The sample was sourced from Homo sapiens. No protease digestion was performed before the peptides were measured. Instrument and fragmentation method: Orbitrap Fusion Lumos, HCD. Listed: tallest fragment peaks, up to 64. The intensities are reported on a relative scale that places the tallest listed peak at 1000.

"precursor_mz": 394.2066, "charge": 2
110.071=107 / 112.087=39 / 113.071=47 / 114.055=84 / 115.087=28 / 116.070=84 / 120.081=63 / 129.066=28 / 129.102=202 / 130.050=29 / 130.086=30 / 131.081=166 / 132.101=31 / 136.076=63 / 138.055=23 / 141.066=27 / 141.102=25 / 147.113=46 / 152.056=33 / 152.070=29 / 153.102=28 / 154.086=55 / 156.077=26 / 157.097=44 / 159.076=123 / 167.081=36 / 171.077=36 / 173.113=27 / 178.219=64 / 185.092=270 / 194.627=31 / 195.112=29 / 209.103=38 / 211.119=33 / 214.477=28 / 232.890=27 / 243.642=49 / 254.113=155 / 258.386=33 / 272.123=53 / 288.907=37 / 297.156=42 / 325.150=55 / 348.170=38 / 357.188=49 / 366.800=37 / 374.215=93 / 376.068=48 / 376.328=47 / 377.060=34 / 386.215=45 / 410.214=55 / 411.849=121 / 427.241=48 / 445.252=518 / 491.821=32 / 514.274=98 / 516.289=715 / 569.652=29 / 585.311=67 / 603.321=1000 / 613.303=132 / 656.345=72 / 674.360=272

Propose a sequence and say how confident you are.
[Acetyl]-AASAARGAA (confidence 0.99)

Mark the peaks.
m/z 112.087: Imm-R-NH3
m/z 114.055: b1
m/z 129.066: internal GA
m/z 131.081: internal AS-CO
m/z 141.066: internal AS-H2O
m/z 157.097: a2
m/z 159.076: internal AS
m/z 167.081: b2-H2O
m/z 185.092: b2
m/z 254.113: b3-H2O
m/z 272.123: b3
m/z 325.150: b4-H2O
m/z 357.188: y4-NH3
m/z 374.215: y4
m/z 386.215: internal SAAR
m/z 445.252: y5
m/z 516.289: y6
m/z 585.311: y7-H2O
m/z 603.321: y7
m/z 656.345: y8-H2O
m/z 674.360: y8

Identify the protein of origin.
SRA stem-loop-interacting RNA-binding protein, mitochondrial (SLIRP, Q9GZT3), residues 2 to 10.

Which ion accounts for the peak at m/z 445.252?
That peak, m/z 445.252, is y5: the last 5 residues (ARGAA), charge 1+.

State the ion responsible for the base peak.
At m/z 603.321: y7, corresponding to the last 7 residues (SAARGAA), charge 1+.